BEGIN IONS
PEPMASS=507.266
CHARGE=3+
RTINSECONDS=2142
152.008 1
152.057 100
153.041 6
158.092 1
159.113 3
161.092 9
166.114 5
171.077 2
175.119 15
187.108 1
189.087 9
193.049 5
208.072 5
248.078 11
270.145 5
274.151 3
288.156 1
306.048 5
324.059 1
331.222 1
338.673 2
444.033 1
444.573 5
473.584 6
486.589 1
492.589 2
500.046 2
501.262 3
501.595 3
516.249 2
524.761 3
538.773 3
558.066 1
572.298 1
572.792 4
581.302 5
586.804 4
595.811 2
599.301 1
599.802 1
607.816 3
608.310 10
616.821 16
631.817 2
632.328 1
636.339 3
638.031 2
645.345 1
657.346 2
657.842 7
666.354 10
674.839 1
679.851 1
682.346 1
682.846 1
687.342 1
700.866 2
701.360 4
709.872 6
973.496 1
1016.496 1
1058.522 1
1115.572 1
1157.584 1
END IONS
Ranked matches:
1. TSVALSREESERR [very strong]
Mods: none
Molecular formula: C60H106N22O24
Share of listed intensity explained: 47%
Backbone bonds with an ion: 9 of 12
Protein match: Elongation factor P (SPO1243, Q5LU16)
Neutral mass: 1518.776 Da
Residues the ladder does not order: S6-E8, S10-E11
Peaks accounted for: 158.092 y_1-17, 159.113 internal SV-28, 161.092 a_2, 166.114 y_2^2+, 171.077 b_2-18, 175.119 y_1, 187.108 internal SV, 189.087 b_2, 270.145 b_3-18, 274.151 y_4^2+, 288.156 b_3, 331.222 y_2, 338.673 y_5^2+, 444.573 y_11^3+, 473.584 y_12^3+, 501.262 precursor-18^3+, 501.595 precursor-17^3+, 516.249 y_8-17^2+, 524.761 y_8^2+, 572.298 y_9-18^2+, 572.792 y_9-17^2+, 581.302 y_9^2+, 607.816 y_10-18^2+, 608.310 y_10-17^2+, 616.821 y_10^2+, 657.346 y_11-18^2+, 657.842 y_11-17^2+, 666.354 y_11^2+, 700.866 y_12-18^2+, 701.360 y_12-17^2+, 709.872 y_12^2+, 973.496 b_9

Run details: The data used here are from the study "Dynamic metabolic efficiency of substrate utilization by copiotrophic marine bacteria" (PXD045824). Species in the dataset: Alteromonas macleodii and Ruegeria pomeroyi DSS-3. The proteins had been digested by trypsin. MS used: Orbitrap Fusion.